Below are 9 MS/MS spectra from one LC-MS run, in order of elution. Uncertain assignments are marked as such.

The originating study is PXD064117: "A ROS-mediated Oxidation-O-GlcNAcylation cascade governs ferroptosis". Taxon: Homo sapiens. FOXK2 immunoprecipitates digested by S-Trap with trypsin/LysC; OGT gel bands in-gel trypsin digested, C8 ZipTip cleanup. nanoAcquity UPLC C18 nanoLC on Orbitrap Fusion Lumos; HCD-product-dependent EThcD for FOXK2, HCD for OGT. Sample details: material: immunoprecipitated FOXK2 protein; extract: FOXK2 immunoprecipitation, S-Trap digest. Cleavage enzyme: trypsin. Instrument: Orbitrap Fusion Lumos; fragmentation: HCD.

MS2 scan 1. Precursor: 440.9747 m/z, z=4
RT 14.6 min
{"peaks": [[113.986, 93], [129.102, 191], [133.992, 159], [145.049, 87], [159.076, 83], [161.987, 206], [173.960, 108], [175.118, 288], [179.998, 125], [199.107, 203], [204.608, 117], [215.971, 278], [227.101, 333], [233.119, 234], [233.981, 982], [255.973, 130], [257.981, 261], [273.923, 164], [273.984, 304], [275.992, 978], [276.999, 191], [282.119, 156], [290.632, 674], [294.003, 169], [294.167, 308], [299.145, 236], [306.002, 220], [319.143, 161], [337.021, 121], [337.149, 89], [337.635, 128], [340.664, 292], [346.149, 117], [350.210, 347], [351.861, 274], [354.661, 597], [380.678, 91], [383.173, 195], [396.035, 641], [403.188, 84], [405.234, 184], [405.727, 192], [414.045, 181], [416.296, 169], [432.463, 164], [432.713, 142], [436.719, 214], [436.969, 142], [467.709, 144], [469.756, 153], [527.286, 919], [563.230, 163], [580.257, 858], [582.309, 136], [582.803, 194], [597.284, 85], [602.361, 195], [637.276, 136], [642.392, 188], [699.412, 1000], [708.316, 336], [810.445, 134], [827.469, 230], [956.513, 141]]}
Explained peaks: 175.118 -> y1 +R, 416.296 -> y3 +LK, 602.361 -> y4 +E(cam), 699.412 -> y5 +P, 350.210 -> y5 2+, 827.469 -> y6 +Q, 956.513 -> y7 +E, 527.286 -> y8 2+ +P, 351.861 -> y8 3+, 294.167 -> b2 +RH, 204.608 -> b3 2+ +N, 233.119 -> b4 2+ +G, 580.257 -> b5 +D, 290.632 -> b5 2+, 708.316 -> b6 +Q, 354.661 -> b6 2+, 403.188 -> b7 2+ +P, 467.709 -> b8 2+ +E, 810.445 -> y6-NH3, 405.234 -> y6-H2O 2+, 405.727 -> y6-NH3 2+, 469.756 -> y7-H2O 2+, 582.309 -> y9-H2O 2+, 582.803 -> y9-NH3 2+, 563.230 -> b5-NH3, 282.119 -> b5-NH3 2+, 346.149 -> b6-NH3 2+, 436.719 -> precursor-NH3 4+, 199.107 -> int PE-CO, 227.101 -> int PE, 436.969 -> precursor-NH3 4+ isotope
Proposed peptides:
#1 RHNGDQPEQPE(cam)LKR | 75%
#2 something unlisted | 25%

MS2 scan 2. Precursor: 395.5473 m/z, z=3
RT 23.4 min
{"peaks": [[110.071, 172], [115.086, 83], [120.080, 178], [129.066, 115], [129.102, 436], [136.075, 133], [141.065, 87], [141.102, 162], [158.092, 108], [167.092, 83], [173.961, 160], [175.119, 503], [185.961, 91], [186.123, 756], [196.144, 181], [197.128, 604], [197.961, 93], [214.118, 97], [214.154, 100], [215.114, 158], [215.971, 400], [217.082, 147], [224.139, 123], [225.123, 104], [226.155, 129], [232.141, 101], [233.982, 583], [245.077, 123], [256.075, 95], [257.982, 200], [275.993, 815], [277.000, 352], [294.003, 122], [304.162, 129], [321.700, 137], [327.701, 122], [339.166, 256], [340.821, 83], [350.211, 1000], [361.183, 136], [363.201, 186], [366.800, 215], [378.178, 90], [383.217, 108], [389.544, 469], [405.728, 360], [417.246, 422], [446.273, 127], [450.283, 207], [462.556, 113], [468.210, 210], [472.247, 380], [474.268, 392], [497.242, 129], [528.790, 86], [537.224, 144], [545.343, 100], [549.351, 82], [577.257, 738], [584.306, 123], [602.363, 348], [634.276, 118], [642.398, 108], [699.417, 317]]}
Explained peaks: 175.119 -> y1 +R, 361.183 -> y2 +E(cam), 474.268 -> y3 +L, 602.363 -> y4 +K, 699.417 -> y5 +P, 350.211 -> y5 2+, 472.247 -> y7 2+ +DE, 528.790 -> y8 2+ +L, 158.092 -> y1-NH3, 405.728 -> y6-H2O 2+, 224.139 -> b2-H2O, 225.123 -> b2-NH3, 339.166 -> b3-H2O, 468.210 -> b4-H2O, 214.154 -> a2, 389.544 -> precursor-H2O 3+
Proposed peptides:
#1 QLDEPKLE(cam)R | 55%
#2 QLDEPK(cam)LER | 15%
#3 something unlisted | 30%
The doubt is over which residue is modified.

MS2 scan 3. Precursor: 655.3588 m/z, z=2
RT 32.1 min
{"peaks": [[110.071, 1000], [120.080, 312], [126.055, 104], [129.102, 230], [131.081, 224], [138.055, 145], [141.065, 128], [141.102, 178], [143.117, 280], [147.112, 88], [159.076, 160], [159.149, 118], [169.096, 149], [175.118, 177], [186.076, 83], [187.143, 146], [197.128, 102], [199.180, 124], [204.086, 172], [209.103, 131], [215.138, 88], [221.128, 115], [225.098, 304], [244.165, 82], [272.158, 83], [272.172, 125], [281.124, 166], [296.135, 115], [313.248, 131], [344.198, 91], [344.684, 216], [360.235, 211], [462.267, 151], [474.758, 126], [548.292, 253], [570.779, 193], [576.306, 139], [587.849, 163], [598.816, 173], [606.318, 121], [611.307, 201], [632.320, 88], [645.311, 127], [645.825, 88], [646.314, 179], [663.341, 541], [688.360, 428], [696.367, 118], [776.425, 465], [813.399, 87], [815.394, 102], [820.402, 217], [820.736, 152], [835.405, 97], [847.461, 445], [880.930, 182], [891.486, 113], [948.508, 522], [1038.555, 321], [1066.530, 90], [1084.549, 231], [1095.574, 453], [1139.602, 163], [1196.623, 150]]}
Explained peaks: 175.118 -> y1 +R, 360.235 -> y2 +K(cam), 576.306 -> y4 +SE, 663.341 -> y5 +S, 776.425 -> y6 +L, 847.461 -> y7 +A, 948.508 -> y8 +T, 474.758 -> y8 2+, 1095.574 -> y9 +F, 548.292 -> y9 2+, 1196.623 -> y10 +T, 598.816 -> y10 2+, 215.138 -> b2 +IT, 646.314 -> y5-NH3, 197.128 -> b2-H2O, 344.198 -> b3-H2O, 187.143 -> a2, 272.158 -> int ALS, 120.080 -> imm. F
Proposed peptides:
#1 ITFTALSSEK(cam)R | 65%
#2 ITFTALSSE(cam)KR | 10%
#3 something unlisted | 25%
The doubt is over which residue is modified.

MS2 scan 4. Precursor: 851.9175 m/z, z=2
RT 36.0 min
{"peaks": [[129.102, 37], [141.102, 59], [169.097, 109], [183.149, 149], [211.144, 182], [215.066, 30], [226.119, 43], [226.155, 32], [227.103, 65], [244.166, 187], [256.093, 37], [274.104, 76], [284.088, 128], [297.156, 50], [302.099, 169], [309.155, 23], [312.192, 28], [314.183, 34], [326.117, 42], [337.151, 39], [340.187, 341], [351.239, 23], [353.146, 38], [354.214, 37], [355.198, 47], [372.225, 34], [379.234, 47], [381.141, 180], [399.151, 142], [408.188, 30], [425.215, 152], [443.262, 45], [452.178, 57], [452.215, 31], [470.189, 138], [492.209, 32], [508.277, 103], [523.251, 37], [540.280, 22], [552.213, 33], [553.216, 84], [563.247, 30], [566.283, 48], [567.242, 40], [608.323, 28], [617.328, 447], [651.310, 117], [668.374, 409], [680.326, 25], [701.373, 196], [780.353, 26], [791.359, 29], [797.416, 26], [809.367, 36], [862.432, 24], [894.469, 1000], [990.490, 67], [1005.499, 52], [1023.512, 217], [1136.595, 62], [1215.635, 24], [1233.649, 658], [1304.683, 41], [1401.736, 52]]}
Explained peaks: 244.166 -> y2 +PK, 372.225 -> y3 +Q, 443.262 -> y4 +A, 668.374 -> y7 +PGA, 797.416 -> y8 +E, 894.469 -> y9 +P, 1023.512 -> y10 +E, 1136.595 -> y11 +L, 1233.649 -> y12 +P, 617.328 -> y12 2+, 1304.683 -> y13 +A, 1401.736 -> y14 +P, 701.373 -> y14 2+, 215.066 -> b2 +(fo)-EG, 302.099 -> b3 +S, 399.151 -> b4 +P, 470.189 -> b5 +A, 567.242 -> b6 +P, 680.326 -> b7 +L, 809.367 -> b8 +E, 129.102 -> y1-H2O, 226.155 -> y2-H2O, 354.214 -> y3-H2O, 355.198 -> y3-NH3, 1005.499 -> y10-H2O, 1215.635 -> y12-H2O, 608.323 -> y12-H2O 2+, 284.088 -> b3-H2O, 381.141 -> b4-H2O, 452.178 -> b5-H2O, 791.359 -> b8-H2O, 274.104 -> a3, 141.102 -> int PA-CO, 169.097 -> int PA, 183.149 -> int PL-CO, 211.144 -> int PL, 226.119 -> int QP, 227.103 -> int EP, 297.156 -> int AQP, 340.187 -> int PLE, 379.234 -> int PAPL, 425.215 -> int PGAAQ, 452.215 -> int PEPGA, 508.277 -> int PAPLE, 523.251 -> int PEPGAA, 566.283 -> int PLEPE
Proposed peptides:
#1 (fo)-EGSPAPLEPEPGAAQPK | 85%
#2 something unlisted | 15%
Precursor error: -0.3 ppm
Source protein: Forkhead box protein K2 (FOXK2, Q01167)
Residues the ladder does not order: E1-G2, P11-A13, P16-K17

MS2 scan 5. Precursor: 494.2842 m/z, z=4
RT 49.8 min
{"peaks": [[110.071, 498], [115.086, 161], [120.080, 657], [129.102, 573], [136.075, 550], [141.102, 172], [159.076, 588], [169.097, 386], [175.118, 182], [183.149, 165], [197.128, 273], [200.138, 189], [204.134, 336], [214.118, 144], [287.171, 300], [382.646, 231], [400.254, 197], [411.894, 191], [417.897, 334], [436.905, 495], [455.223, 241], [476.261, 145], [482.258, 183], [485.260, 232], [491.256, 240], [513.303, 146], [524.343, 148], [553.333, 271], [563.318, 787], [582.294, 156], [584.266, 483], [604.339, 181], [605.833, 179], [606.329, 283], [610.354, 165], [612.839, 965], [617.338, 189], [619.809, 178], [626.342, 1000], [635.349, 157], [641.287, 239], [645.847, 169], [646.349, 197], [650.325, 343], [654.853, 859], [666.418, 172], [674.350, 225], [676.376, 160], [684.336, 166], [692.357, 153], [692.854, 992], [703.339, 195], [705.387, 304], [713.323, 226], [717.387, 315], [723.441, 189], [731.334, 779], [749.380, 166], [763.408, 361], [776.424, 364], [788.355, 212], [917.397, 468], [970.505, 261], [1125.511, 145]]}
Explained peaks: 175.118 -> y1 +R, 491.256 -> y5, 604.339 -> y6 +L, 705.387 -> y7 +T, 776.424 -> y8 +A, 970.505 -> y10 +GH, 626.342 -> y13 2+ +PAI, 417.897 -> y13 3+, 513.303 -> b4, 610.354 -> b5 +P, 723.441 -> b6 +I, 617.338 -> y13-H2O 2+, 129.102 -> a1, 476.261 -> int PAIGH, 110.071 -> imm. H
Proposed peptides:
#1 (cam)-VKVEPIPAIGHATLGTASR | 30%
#2 VKVE(cam)PIPAIGHATLGTASR | 25%
#3 VK(cam)VEPIPAIGHATLGTASR | 10%
#4 VKVEPIPAIGH(cam)ATLGTASR | 5%
#5 something unlisted | 30%
The doubt is over which residue is modified.

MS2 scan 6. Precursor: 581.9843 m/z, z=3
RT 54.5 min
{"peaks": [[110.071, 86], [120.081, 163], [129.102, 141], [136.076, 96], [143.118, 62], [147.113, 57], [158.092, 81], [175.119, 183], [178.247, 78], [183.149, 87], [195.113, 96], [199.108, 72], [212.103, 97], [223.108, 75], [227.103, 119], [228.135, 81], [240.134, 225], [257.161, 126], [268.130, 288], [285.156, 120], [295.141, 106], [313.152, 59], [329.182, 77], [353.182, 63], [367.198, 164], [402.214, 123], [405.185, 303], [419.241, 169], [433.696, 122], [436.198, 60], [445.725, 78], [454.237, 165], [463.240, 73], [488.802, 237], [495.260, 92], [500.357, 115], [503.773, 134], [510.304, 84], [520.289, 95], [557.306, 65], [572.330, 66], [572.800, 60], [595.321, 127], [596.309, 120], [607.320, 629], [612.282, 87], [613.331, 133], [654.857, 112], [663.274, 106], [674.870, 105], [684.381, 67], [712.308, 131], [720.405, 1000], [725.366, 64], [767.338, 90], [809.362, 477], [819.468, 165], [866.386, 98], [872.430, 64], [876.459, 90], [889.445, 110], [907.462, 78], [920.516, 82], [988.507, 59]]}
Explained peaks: 175.119 -> y1 +R, 419.241 -> y3 +PF, 520.289 -> y4 +T, 607.320 -> y5 +S, 720.405 -> y6 +L, 819.468 -> y7 +V, 920.516 -> y8 +T, 285.156 -> b2 +(cam)-QV, 613.331 -> b5 +VQT, 402.214 -> y3-NH3, 557.306 -> y10-H2O 2+, 268.130 -> b2-NH3, 367.198 -> b3-NH3, 495.260 -> b4-NH3, 595.321 -> b5-H2O, 596.309 -> b5-NH3, 907.462 -> b8-H2O, 158.092 -> a1, 257.161 -> a2, 199.108 -> int TP, 212.103 -> int PN, 228.135 -> int VQ, 295.141 -> int TPN-H2O, 313.152 -> int TPN, 329.182 -> int VQT, 120.081 -> imm. F
Proposed peptides:
#1 (cam)-QVVQTPNTVLSTPFR | 40%
#2 something unlisted | 60%

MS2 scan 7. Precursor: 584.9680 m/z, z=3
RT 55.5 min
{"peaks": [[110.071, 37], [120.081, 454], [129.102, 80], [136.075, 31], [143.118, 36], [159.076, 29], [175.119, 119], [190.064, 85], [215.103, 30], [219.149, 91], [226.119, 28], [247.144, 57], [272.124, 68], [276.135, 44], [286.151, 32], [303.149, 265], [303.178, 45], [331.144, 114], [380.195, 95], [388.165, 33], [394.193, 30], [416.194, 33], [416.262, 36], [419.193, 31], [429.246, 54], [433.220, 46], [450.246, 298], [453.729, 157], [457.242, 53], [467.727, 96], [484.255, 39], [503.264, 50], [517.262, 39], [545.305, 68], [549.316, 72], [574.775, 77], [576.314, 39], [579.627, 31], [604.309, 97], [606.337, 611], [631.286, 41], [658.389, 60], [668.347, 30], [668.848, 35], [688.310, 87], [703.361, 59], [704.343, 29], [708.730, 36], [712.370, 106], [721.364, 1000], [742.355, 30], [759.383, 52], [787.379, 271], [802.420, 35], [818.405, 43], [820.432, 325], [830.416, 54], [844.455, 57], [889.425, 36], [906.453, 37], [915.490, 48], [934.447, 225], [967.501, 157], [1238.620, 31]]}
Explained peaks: 175.119 -> y1 +R, 303.178 -> y2 +Q, 450.246 -> y3 +F, 549.316 -> y4 +V, 606.337 -> y5 +G, 721.364 -> y6 +D, 820.432 -> y7 +V, 967.501 -> y8 +F, 484.255 -> y8 2+, 331.144 -> b2 +(cam)-C(cam)L, 388.165 -> b3 +G, 286.151 -> y2-NH3, 433.220 -> y3-NH3, 704.343 -> y6-NH3, 802.420 -> y7-H2O, 190.064 -> a1, 303.149 -> a2, 215.103 -> int VD, 219.149 -> int VF-CO, 247.144 -> int VF, 272.124 -> int VDG, 276.135 -> int FQ, 419.193 -> int FVDG, 120.081 -> imm. F
Proposed peptides:
#1 (cam)-C(cam)LGKNGVFVDGVFQR | 75%
#2 something unlisted | 25%

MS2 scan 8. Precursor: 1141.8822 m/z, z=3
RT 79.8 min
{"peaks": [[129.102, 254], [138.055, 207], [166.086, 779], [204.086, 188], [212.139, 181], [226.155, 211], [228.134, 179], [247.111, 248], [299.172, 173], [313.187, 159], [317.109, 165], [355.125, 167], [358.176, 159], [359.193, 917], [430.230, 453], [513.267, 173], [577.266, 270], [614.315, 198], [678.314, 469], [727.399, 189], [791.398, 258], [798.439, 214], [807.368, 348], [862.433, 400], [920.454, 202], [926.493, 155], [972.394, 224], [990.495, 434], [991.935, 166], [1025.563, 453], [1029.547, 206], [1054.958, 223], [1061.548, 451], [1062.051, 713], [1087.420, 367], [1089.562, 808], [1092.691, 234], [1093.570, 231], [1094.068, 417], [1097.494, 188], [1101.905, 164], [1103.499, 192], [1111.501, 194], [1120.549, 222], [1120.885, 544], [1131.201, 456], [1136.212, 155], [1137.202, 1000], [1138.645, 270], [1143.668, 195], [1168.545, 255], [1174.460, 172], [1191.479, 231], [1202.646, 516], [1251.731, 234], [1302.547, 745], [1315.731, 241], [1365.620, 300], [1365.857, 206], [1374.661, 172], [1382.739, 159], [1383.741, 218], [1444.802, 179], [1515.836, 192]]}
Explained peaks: nothing assigned
Proposed peptides: unidentified

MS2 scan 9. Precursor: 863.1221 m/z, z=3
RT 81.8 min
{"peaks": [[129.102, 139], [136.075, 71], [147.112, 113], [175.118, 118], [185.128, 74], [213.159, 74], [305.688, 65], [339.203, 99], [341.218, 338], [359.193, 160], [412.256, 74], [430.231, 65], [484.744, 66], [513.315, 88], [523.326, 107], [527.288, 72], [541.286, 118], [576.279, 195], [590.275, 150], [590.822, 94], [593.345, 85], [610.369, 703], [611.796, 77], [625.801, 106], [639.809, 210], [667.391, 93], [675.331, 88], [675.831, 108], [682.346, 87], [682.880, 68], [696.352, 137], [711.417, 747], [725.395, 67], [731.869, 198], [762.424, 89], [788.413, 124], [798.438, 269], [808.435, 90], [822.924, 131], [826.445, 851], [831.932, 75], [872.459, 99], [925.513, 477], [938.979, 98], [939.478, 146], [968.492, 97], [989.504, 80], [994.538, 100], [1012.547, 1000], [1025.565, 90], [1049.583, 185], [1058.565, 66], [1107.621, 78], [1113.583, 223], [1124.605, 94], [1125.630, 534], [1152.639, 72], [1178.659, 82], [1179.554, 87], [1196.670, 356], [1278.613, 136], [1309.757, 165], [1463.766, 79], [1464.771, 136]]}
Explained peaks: 175.118 -> y1 +R, 513.315 -> y5, 610.369 -> y6 +P, 305.688 -> y6 2+, 711.417 -> y7 +T, 826.445 -> y8 +D, 925.513 -> y9 +V, 1012.547 -> y10 +S, 1125.630 -> y11 +L, 1196.670 -> y12 +A, 1309.757 -> y13 +I, 1179.554 -> b10, 590.275 -> b10 2+, 1278.613 -> b11 +V, 639.809 -> b11 2+, 696.352 -> b12 2+ +I, 731.869 -> b13 2+ +A, 788.413 -> b14 2+ +L, 831.932 -> b15 2+ +S, 938.979 -> b17 2+ +VD, 989.504 -> b18 2+ +T, 593.345 -> y6-NH3, 808.435 -> y8-H2O, 994.538 -> y10-H2O, 1107.621 -> y11-H2O, 1178.659 -> y12-H2O, 725.395 -> b6-H3PO4, 968.492 -> b9-H3PO4, 484.744 -> b9-H3PO4 2+, 541.286 -> b10-H3PO4 2+, 590.822 -> b11-H3PO4 2+, 682.880 -> b13-H3PO4 2+, 822.924 -> b15-H2O 2+, 872.459 -> b16-H2O 2+, 185.128 -> int IA, 213.159 -> int IV, 339.203 -> int PAAV, 939.478 -> b17 2+ isotope
Proposed peptides:
#1 RIKT(ph)EDGEGIVIALSVDTPPAAVR | 90%
Precursor error: +1.0 ppm
Source protein: Forkhead box protein K2 (FOXK2, Q01167)
Residues the ladder does not order: R1-I10, P20-V23